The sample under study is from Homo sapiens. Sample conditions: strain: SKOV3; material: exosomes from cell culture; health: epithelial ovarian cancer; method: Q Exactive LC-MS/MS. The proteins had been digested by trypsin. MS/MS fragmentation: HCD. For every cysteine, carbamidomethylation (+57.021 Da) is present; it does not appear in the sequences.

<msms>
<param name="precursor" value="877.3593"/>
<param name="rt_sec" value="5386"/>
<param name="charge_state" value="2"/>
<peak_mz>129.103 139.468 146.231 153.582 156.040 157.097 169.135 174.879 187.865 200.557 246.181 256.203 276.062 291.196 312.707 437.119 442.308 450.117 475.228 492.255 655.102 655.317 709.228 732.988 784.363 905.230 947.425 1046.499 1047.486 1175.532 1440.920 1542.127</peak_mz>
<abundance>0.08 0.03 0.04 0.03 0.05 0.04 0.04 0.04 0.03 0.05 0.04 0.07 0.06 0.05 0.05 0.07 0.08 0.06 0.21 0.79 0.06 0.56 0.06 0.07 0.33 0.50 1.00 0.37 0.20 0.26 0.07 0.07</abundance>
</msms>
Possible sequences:
* GVDCM(+15.99)EVYEYPGYR, 99%
Monoisotopic mass: 1752.7124 Da; Precursor error: -4.7 ppm; Intensity explained: 69%; Source protein: Thrombospondin-3 (THBS3, P49746); Precursor neutral mass: 1752.704 Da
Identified fragments: a2 at 129.103 | b2 at 157.097 | int. DC at 276.062 | int. CM(+15.99)E at 437.119 | y4-NH3 at 475.228 | y4 at 492.255 | y5 at 655.317 | y6 at 784.363 | y7 at 947.425 | y8 at 1046.499 | y9 at 1175.532